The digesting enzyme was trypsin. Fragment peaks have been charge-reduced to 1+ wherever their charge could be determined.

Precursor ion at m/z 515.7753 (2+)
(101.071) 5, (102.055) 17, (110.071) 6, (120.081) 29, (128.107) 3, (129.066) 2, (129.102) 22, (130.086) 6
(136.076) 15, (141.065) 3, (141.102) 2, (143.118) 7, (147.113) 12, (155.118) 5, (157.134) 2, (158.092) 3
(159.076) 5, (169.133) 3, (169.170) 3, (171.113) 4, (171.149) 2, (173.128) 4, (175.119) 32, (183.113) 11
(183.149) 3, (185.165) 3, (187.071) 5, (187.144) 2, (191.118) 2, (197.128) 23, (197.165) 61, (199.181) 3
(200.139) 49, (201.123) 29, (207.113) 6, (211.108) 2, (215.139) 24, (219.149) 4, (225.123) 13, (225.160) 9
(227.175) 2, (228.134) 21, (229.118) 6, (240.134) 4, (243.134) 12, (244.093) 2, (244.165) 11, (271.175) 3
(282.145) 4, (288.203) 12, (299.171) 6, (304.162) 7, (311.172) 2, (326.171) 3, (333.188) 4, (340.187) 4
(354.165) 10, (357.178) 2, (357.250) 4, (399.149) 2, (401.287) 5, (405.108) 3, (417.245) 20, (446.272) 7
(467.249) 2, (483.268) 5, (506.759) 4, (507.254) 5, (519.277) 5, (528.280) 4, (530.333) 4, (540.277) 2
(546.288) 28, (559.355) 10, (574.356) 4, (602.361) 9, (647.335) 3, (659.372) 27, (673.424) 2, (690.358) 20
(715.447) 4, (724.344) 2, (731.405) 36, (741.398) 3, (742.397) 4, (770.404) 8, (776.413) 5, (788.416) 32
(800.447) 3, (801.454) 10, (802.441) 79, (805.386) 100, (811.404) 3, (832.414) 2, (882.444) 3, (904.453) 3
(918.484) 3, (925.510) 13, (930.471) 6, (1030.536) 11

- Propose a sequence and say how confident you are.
  ELELELER
Confidence in the match: very strong, 99%

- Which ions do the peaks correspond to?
  788.42 [y6]; 175.12 [y1]; 546.29 [y4]; 659.37 [y5]; 215.14 [a2]; 417.25 [y3]; 102.06 [a1]; 225.12 [b2-H2O]; 243.13 [b2]; 1030.54 [precursor]; 354.17 [b3-H2O]; 770.40 [y6-H2O]; 304.16 [y2]; 528.28 [y4-H2O]; 158.09 [y1-NH3]; 467.25 [b4-H2O]